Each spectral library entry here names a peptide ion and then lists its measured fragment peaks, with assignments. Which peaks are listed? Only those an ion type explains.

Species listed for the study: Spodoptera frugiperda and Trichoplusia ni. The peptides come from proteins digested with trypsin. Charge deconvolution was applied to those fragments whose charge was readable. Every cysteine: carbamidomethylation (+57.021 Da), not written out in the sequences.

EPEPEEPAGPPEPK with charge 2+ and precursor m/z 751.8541
129.066 2 internal-AG
129.102 11 y1-H2O+
130.086 3 y1-NH3+
147.113 11 y1+
155.081 3 internal-GP
169.097 1 internal-PA
195.113 2 internal-PP
199.108 27 a2+
209.092 33 b2-H2O+
226.119 3 internal-PAG
226.155 7 y2-H2O+
227.103 63 b2+
241.082 7 internal-EE-H2O
244.166 38 y2+
259.093 10 internal-EE
324.157 12 internal-PEP
328.149 5 a3+
338.134 31 b3-H2O+
356.145 50 b3+
381.177 8 internal-GPPE
453.201 3 b4+
470.263 7 y4+
524.235 2 internal-PEEPA
549.264 18 internal-PAGPPE
564.230 6 b5-H2O+
567.314 36 y5+
581.256 3 internal-PEEPAG
582.244 1 b5+
624.336 29 y6+
693.275 2 b6-H2O+
695.371 8 y7+
774.410 4 y8-H2O+
792.425 100 y8+
903.459 7 y9-H2O+
921.467 18 y9+
1032.498 5 y10-H2O+
1050.510 8 y10+
1147.563 50 y11+
1258.603 4 y12-H2O+
1276.602 4 y12+
P(correct): 99%

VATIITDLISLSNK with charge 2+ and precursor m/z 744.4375
129.102 75 y1-H2O+
130.086 32 y1-NH3+
143.118 46 a2+
147.113 53 y1+
171.112 70 b2+
244.129 9 y2-NH3+
244.164 8 a3+
254.149 100 b3-H2O+
261.157 28 y2+
272.159 75 b3+
330.165 35 internal-ITD
348.187 42 y3+
357.249 14 a4+
367.233 43 b4-H2O+
385.244 19 b4+
443.252 23 internal-IITD
461.272 21 y4+
548.303 69 y5+
661.394 19 y6+
774.463 12 y7+
889.502 20 y8+
973.511 5 y9-NH3+
990.549 68 y9+
1103.634 55 y10+
P(correct): 99%